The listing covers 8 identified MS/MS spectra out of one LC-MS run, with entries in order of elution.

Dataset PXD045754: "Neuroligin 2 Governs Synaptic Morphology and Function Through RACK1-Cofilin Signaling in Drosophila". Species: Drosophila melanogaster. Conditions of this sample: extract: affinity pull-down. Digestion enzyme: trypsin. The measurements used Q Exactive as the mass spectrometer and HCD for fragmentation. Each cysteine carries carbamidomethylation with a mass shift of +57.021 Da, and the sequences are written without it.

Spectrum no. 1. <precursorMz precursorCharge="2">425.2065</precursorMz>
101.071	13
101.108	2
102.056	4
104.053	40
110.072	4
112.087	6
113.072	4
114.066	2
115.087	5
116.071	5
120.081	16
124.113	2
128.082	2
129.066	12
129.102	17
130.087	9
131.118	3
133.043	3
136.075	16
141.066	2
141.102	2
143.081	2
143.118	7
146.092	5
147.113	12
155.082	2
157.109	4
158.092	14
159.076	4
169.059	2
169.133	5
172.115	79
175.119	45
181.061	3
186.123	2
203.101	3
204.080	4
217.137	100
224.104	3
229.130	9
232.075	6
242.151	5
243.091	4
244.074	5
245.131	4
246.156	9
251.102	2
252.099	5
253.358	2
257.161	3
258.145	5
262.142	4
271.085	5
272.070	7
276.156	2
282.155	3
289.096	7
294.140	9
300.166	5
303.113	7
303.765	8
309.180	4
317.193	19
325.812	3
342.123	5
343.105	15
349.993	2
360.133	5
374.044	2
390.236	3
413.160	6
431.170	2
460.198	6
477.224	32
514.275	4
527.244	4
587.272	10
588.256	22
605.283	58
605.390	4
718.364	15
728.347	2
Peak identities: y(1) +R (175.119), y(2) +A (246.156), y(3) +A (317.193), y(4) +C (477.224), y(5) +Q (605.283), y(6) +I (718.364), b(2) +MI (245.131), y(1)-H2O (157.109), y(1)-NH3 (158.092), y(2)-NH3 (229.130), y(3)-NH3 (300.166), y(4)-NH3 (460.198), y(5)-NH3 (588.256), a(2) (217.137), int(AA-CO) (115.087), int(AA) (143.081), int(CA-CO) (204.080), int(CA) (232.075), int(IQ) (242.151), int(QC) (289.096), int(CAA) (303.113), int(QCA) (360.133), int(QCAA) (431.170), immonium Q (101.071), immonium M (104.053), immonium R-NH3 (112.087), immonium C(cam) (133.043)
Putative IDs:
* MIQCAAR, probability 99%
Formula: C33H60N12O10S2
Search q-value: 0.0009
Protein's organism: Drosophila melanogaster

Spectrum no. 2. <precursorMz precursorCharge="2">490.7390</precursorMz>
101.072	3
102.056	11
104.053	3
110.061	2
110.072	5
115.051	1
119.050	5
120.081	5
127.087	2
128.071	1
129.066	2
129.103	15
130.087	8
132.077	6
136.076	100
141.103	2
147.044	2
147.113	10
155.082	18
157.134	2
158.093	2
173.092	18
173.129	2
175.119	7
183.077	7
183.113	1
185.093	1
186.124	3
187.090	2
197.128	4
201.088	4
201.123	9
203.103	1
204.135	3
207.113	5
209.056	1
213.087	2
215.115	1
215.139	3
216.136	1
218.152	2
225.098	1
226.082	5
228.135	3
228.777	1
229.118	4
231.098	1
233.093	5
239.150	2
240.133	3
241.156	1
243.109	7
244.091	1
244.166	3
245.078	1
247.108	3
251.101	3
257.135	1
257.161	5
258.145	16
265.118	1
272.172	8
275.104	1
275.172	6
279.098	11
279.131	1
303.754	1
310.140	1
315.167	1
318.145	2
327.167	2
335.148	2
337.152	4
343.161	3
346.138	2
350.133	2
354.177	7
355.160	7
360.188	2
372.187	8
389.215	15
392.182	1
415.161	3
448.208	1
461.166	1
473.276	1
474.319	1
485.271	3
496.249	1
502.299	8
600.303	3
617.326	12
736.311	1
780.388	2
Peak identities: y(1) +K (147.113), y(2) +Q (275.172), y(3) +N (389.215), y(4) +I (502.299), y(5) +D (617.326), y(6) +Y (780.388), b(2) +EA (201.088), y(1)-H2O (129.103), y(1)-NH3 (130.087), y(2)-H2O (257.161), y(2)-NH3 (258.145), y(3)-NH3 (372.187), y(4)-NH3 (485.271), y(5)-NH3 (600.303), b(2)-H2O (183.077), b(3)-H2O (346.138), b(4)-H2O (461.166), a(1) (102.056), a(2) (173.092), int(DI-CO) (201.123), int(NQ-CO) (215.115), int(IN) (228.135), int(DI) (229.118), int(NQ) (243.109), int(YD-CO) (251.101), int(YD) (279.098), int(DIN) (343.161), int(AYD) (350.133), int(YDI) (392.182), immonium Q (101.072), immonium Y (136.076)
Putative IDs:
* EAYDINQK, probability 99%
Formula: C42H65N11O16
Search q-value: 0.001
Protein's organism: Drosophila melanogaster

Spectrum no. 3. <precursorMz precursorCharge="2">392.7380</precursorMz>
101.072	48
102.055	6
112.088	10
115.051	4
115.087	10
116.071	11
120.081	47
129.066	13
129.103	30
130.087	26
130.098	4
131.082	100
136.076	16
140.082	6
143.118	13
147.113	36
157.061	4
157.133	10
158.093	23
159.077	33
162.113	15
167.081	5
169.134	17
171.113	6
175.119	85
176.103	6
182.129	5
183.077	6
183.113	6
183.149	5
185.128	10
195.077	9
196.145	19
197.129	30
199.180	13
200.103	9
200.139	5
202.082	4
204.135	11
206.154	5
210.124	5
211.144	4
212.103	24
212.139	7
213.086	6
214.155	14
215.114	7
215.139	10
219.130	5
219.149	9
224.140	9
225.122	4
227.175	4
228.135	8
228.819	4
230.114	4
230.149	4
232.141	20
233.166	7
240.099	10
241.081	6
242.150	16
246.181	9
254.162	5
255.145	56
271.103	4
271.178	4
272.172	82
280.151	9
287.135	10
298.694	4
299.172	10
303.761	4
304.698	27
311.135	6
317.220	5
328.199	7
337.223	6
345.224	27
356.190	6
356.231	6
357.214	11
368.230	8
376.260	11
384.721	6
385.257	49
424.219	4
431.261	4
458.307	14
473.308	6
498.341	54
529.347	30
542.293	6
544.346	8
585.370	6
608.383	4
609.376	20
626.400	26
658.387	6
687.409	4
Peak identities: y(1) +R (175.119), y(2) +P (272.172), y(3) +I (385.257), y(4) +I (498.341), y(5) +Q (626.400), b(2) +SA (159.077), b(3) +Q (287.135), y(1)-NH3 (158.093), y(2)-H2O (254.162), y(2)-NH3 (255.145), y(3)-NH3 (368.230), y(5)-NH3 (609.376), a(2) (131.082), immonium Q (101.072), immonium R-NH3 (112.088)
Putative IDs:
* SAQIIPR, probability 98%
Formula: C34H61N11O10
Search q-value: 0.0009
Protein's organism: Drosophila melanogaster

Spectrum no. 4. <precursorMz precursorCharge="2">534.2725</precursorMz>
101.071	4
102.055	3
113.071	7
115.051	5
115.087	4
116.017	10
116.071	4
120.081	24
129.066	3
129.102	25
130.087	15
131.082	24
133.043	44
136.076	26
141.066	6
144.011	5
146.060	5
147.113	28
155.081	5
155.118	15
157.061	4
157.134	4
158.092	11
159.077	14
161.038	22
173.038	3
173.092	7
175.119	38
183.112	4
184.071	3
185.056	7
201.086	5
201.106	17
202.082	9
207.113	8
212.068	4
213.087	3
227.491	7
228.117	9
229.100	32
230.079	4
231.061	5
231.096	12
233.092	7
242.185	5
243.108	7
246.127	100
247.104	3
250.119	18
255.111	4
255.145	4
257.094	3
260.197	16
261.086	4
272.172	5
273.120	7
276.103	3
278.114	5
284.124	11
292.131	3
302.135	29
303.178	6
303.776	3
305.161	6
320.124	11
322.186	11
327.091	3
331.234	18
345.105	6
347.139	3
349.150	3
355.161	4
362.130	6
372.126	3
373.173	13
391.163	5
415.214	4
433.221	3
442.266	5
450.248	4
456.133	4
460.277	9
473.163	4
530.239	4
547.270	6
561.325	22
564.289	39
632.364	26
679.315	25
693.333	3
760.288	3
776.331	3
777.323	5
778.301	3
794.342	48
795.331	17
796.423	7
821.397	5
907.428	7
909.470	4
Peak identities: y(1) +K (147.113), y(2) +L (260.197), y(3) +A (331.234), y(4) +E (460.277), y(5) +T (561.325), y(6) +A (632.364), y(8) +NY (909.470), b(2) +AS (159.077), b(3) +N (273.120), y(1)-H2O (129.102), y(1)-NH3 (130.087), y(2)-H2O (242.185), y(4)-H2O (442.266), b(2)-H2O (141.066), b(3)-H2O (255.111), a(2) (131.082), int(ATE-H2O) (284.124), int(ATE) (302.135), int(NYA) (349.150), int(ATEA) (373.173), immonium E (102.055), immonium Y (136.076)
Putative IDs:
* ASNYATEALK, probability 99%
Formula: C46H74N12O17
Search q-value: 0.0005
Protein's organism: Drosophila melanogaster
Probable second peptide in the scan: CLDDNQFR/2 at m/z 534.23, with y(1) (175.119), y(2) (322.186), y(3) (450.248), y(4) (564.289), y(5) (679.315), y(6) (794.342), y(7) (907.428)

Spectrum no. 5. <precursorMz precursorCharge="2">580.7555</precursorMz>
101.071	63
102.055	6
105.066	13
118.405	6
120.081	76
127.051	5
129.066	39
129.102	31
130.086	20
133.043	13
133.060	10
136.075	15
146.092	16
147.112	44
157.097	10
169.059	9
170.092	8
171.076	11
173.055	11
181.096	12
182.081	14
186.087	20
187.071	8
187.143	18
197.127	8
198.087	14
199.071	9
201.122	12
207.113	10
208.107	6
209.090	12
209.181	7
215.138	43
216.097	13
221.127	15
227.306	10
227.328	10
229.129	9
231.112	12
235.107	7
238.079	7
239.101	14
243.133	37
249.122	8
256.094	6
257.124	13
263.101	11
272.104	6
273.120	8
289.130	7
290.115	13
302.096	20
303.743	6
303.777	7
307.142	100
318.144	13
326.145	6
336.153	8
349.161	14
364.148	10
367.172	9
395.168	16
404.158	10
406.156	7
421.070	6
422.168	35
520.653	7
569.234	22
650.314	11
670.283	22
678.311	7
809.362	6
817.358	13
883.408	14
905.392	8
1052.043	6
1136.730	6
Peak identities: y(1) +K (147.112), y(2) +C (307.142), y(3) +D (422.168), y(4) +F (569.234), y(5) +T (670.283), y(6) +F (817.358), b(2) +AG (129.066), b(3) +Q (257.124), y(1)-H2O (129.102), y(1)-NH3 (130.086), y(2)-H2O (289.130), y(2)-NH3 (290.115), y(3)-H2O (404.158), b(4)-H2O (326.145), a(2) (101.071), a(3) (229.129), int(GQ) (186.087), int(QS-H2O) (198.087), int(SF-CO) (207.113), int(QS) (216.097), int(FT-CO) (221.127), int(FT-H2O) (231.112), int(SF) (235.107), int(FT) (249.122), int(FD) (263.101), int(GQS) (273.120), int(SFT-H2O) (318.144), int(SFT) (336.153), int(TFD) (364.148), immonium F (120.081), immonium C(cam) (133.043)
Putative IDs:
* AGQSFTFDCK, probability 99%
Formula: C50H73N13O17S
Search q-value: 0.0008
Protein's organism: Drosophila melanogaster

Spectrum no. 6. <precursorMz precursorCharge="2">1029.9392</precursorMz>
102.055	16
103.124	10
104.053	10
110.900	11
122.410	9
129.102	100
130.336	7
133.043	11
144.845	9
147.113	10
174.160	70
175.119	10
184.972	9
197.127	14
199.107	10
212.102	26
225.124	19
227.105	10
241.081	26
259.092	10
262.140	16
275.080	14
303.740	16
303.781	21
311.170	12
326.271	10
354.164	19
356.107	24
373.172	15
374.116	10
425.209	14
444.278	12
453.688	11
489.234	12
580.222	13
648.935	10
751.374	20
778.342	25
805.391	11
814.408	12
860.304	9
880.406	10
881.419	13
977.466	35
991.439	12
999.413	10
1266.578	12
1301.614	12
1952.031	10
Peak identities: y(1) +K (147.113), y(2) +D (262.140), y(6) (778.342), y(8) +NV (991.439), y(11) +PNV (1301.614), b(2) +(-17.03)-QL (225.124), b(3) +E (354.164), y(1)-H2O (129.102), y(3)-H2O (373.172), b(5)-H2O (580.222), a(2) (197.127), immonium E (102.055), immonium C(cam) (133.043)
Putative IDs:
* (-17.03)-QLEEDCPNVNVNCLEDK, probability 90%
Formula: C83H131N23O34S2
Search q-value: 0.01
Protein's organism: Drosophila melanogaster

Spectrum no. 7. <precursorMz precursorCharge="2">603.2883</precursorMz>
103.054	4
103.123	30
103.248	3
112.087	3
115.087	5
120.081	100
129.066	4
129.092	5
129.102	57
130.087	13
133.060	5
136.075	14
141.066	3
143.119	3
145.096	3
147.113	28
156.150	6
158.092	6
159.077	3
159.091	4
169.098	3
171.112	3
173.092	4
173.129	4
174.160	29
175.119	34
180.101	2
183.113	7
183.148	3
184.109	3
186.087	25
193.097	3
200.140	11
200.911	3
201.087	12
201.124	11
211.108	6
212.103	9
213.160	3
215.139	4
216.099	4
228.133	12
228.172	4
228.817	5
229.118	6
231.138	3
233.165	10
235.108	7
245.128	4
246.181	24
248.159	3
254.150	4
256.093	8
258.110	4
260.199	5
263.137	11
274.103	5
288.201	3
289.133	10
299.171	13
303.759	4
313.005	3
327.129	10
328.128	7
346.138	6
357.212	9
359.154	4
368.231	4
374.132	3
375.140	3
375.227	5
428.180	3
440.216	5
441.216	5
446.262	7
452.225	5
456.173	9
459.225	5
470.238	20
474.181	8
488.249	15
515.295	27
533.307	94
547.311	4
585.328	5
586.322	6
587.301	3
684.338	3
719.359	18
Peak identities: y(1) +K (147.113), y(2) +V (246.181), y(3) +E (375.227), y(4) +A (446.262), y(5) +T (547.311), y(7) +DG (719.359), b(3) +(-17.03)-QDF (374.132), y(1)-H2O (129.102), y(1)-NH3 (130.087), y(2)-H2O (228.172), y(3)-H2O (357.212), y(6)-H2O (586.322), y(6)-NH3 (587.301), a(3) (346.138), int(DGT-H2O) (256.093), int(DGT) (274.103), int(GTAE) (359.154), immonium F (120.081)
Putative IDs:
* (-17.03)-QDFIDGTAEVK, probability 99%
Formula: C53H80N12O20
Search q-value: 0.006
Protein's organism: Drosophila melanogaster

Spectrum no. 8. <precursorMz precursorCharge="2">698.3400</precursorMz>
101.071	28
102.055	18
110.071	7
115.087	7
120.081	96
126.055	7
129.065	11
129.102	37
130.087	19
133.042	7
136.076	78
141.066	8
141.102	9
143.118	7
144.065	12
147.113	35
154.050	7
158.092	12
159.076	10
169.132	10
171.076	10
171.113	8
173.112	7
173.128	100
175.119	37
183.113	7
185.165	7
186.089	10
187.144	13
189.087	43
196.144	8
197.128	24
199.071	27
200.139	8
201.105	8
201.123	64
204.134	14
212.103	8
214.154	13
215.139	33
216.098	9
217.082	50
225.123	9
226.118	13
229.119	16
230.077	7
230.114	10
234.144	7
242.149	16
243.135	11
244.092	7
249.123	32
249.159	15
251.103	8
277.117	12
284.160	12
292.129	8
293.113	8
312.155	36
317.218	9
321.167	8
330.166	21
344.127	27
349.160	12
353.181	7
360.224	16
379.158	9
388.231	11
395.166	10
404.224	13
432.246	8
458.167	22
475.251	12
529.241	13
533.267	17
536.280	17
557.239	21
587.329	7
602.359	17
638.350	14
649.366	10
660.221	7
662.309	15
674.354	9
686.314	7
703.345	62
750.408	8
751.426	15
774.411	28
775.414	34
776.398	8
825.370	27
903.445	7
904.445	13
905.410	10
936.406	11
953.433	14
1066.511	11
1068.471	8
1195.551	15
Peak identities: y(1) +R (175.119), y(4) +AAS (404.224), y(5) +E (533.267), y(6) +E (662.309), y(7) +Y (825.370), y(8) +Q (953.433), y(9) +L (1066.511), y(10) +E (1195.551), b(2) +TV (201.123), b(3) +E (330.166), y(1)-NH3 (158.092), y(8)-NH3 (936.406), b(2)-H2O (183.113), b(3)-H2O (312.155), a(2) (173.128), int(AAS-H2O) (212.103), int(AAS) (230.114), immonium Q (101.071), immonium E (102.055), immonium Y (136.076)
Putative IDs:
* TVELQYEEAASR, probability 99%
Formula: C59H94N16O23
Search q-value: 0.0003
Protein's organism: Drosophila melanogaster
Probable second peptide in the scan: DTIYSDPMDNVK/2 at m/z 699.32, with y(1) (147.113), b(2) (217.082), y(3) (360.224), y(4) (475.251), y(6) (703.345), y(9) (1068.471)